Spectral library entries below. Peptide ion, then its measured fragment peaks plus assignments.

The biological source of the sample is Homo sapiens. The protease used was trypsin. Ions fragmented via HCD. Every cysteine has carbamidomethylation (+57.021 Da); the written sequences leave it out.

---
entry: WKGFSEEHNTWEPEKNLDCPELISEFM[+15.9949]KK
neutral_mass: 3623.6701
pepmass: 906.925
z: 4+
mz: [129.102, 130.065, 132.081, 147.113, 158.060, 159.091, 170.060, 177.102, 184.108, 199.108, 212.139, 227.102, 252.109, 270.160, 275.208, 276.137, 298.154, 315.180, 340.185, 355.196, 358.245, 364.150, 372.203, 387.134, 393.198, 422.242, 469.241, 505.314, 511.184, 558.253, 569.311, 582.324, 586.764, 619.328, 634.357, 668.283, 679.305, 687.275, 697.348, 699.352, 721.386, 766.333, 785.384, 801.318, 834.467, 835.357, 843.365, 857.378, 872.383, 879.385, 898.469, 902.367, 934.470, 947.556, 955.444, 957.425, 978.977, 1004.492, 1007.011, 1011.554, 1015.514, 1023.451, 1028.926, 1039.013, 1047.513, 1055.499, 1057.992, 1060.457, 1076.612, 1077.178, 1082.845, 1083.482, 1088.448, 1098.511, 1099.181, 1104.180, 1140.605, 1173.651, 1189.502, 1195.029, 1196.575, 1198.548, 1199.505, 1207.028, 1216.553, 1217.482, 1237.650, 1307.586, 1333.693, 1364.134, 1397.677, 1398.700, 1420.659, 1421.185, 1448.721, 1512.729, 1531.651, 1625.814, 1739.853, 1818.661]
i: [972, 161, 72, 156, 152, 934, 546, 105, 65, 176, 77, 330, 91, 424, 206, 102, 999, 183, 190, 215, 121, 115, 86, 119, 86, 180, 100, 89, 67, 70, 245, 95, 82, 167, 76, 69, 91, 113, 227, 108, 421, 193, 669, 81, 167, 64, 93, 281, 66, 70, 544, 173, 76, 174, 64, 120, 66, 98, 75, 238, 164, 68, 75, 80, 185, 80, 68, 74, 98, 85, 138, 153, 117, 119, 112, 117, 120, 324, 70, 77, 97, 66, 76, 69, 74, 411, 363, 69, 128, 82, 219, 106, 73, 70, 94, 144, 229, 116, 67, 67]
label: ["y1-H2O", null, null, "y1", null, "imm(W)", null, null, null, "internal EP-CO", null, "internal EP", "internal HN", null, "y2", "internal M[+15.9949]K", "b2-NH3", "b2", "internal PEL", "internal PEK", "y3-CH4SO", "internal FSE", "b3", "internal CPE", "y6++", "y3", "internal PEKN", "y4-CH4SO", "internal SEFM[+15.9949]", "b9++", "y4", "internal PEKNL", null, "y10++", "y5-CH4SO", null, null, null, "internal PEKNLD", "y11++", "y6-CH4SO", "b12++", "y6", null, "y7-CH4SO", null, null, null, null, "b14++", "y7", null, "y15++", "y8-CH4SO", null, null, null, null, null, "y8", "y17-CH4SO++", null, null, "y17-NH3++", "y17++", null, null, null, null, null, null, null, null, null, null, "y27+++", "y9", "y10-CH4SO", null, null, "y19-NH3++", "b10-H2O", "b10-NH3", null, "b10", null, "y10", "b21++", null, "b22++", "y11", null, "b23++", null, null, "y12", "b12", "y13", "y14", null]
ID confidence: 99%